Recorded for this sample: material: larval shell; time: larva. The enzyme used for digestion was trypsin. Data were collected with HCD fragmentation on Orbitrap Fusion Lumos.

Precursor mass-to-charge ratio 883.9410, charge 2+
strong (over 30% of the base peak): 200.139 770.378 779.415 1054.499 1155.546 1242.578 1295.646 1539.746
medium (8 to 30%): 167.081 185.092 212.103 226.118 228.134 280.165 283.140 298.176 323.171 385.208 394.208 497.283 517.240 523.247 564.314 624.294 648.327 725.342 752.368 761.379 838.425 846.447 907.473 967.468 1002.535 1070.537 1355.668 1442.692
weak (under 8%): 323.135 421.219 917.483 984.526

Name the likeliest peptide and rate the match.
NLPSISTSELTTSSSSR
Match confidence: confident
Could also be: nothing close

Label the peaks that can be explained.
y(5) 523.25 | y(6) 624.29 | y(7) 725.34 | y(8) 838.43 | y(9) 967.47 | y(10) 1054.50 | y(11) 1155.55 | y(12) 1242.58 | y(13) 1355.67 | y(14) 1442.69 | y(15) 1539.75 | y(15)++ 770.38 | b(2) 228.13 | y(15)-H2O++ 761.38 | b(4)-H2O 394.21 | a(2) 200.14 | PS-H2O internal 167.08 | PS internal 185.09 | LPS-H2O internal 280.17 | LPS internal 298.18 | PSIS internal 385.21